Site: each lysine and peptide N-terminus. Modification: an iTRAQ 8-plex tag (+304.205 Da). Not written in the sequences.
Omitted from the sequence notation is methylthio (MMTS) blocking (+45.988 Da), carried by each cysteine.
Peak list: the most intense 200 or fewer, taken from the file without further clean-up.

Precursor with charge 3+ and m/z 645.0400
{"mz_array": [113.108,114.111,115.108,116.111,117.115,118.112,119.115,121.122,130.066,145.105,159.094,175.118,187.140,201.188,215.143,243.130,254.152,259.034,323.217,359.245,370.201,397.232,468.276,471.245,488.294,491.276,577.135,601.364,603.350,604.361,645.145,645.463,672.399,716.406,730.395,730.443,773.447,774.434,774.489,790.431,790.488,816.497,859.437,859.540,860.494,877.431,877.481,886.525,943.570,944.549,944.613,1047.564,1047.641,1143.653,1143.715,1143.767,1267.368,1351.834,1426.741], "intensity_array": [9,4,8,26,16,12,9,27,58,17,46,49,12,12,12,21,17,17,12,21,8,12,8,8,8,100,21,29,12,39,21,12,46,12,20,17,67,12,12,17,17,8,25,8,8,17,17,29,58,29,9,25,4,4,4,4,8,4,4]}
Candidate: ADIWSLGITAIELAR (confidence 99%)
Mods: only the fixed ones | Formula: C81[13C]7H145N22[15N]O25 | Calculated monoisotopic mass: 1932.0987 Da | Error: -0.3 ppm | Matched intensity: 58% | Cleavages seen: 11 of 14 | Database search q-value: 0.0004 | From protein: Serine/threonine-protein kinase 24 (STK24, Q9Y6E0) | Species: Homo sapiens | Precursor neutral mass: 1932.098 Da | Stretches of unproven order: A1-D2, I11-E12, L13-A14
Identified fragments: [(491.276, "b2"), (773.447, "y7"), (943.570, "y9"), (175.118, "y1"), (672.399, "y6"), (159.094, "Imm-W"), (604.361, "b3"), (601.364, "y5"), (886.525, "y8"), (121.122, "reporter"), (116.111, "reporter"), (1047.564, "b7"), (243.130, "IE internal"), (359.245, "y3"), (790.431, "b4"), (877.481, "b5"), (117.115, "reporter"), (118.112, "reporter"), (113.108, "reporter"), (119.115, "reporter"), (471.245, "y4-NH3"), (115.108, "reporter"), (1143.653, "y11"), (114.111, "reporter")]

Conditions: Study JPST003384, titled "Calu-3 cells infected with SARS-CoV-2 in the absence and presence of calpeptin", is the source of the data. Species sampled: Homo sapiens. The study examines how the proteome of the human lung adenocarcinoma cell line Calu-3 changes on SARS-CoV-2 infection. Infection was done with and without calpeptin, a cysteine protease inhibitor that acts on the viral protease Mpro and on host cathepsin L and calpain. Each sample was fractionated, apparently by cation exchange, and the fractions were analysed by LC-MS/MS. Recorded for this sample: strain: Calu-3; material: cells. Peptides were produced with trypsin as the protease. Instrument used: TripleTOF 5600.